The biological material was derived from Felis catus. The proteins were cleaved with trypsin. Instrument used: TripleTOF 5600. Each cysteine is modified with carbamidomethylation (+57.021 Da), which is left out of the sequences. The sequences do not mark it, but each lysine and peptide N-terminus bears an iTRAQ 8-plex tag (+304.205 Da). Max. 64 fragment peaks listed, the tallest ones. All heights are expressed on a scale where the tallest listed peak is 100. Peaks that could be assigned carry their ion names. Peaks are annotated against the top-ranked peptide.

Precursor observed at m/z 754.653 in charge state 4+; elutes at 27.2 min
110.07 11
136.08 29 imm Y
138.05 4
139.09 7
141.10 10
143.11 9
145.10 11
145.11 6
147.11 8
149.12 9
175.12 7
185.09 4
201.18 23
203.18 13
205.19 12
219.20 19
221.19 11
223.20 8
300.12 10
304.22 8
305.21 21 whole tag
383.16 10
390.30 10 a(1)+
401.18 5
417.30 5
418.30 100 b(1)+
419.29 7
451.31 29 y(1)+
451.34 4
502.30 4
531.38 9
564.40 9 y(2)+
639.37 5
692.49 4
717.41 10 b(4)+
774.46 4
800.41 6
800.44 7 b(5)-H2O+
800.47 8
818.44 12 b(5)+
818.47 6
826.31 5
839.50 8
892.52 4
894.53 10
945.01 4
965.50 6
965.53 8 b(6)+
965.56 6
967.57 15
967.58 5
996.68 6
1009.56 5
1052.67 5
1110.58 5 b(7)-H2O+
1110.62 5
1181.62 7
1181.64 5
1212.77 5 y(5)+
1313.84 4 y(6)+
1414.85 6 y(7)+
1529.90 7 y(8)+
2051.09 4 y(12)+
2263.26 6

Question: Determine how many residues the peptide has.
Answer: Number of residues: 18.

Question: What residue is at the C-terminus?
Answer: K (lysine).

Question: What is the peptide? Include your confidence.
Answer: IPSDTFYDNEDTTTDKLK, near certain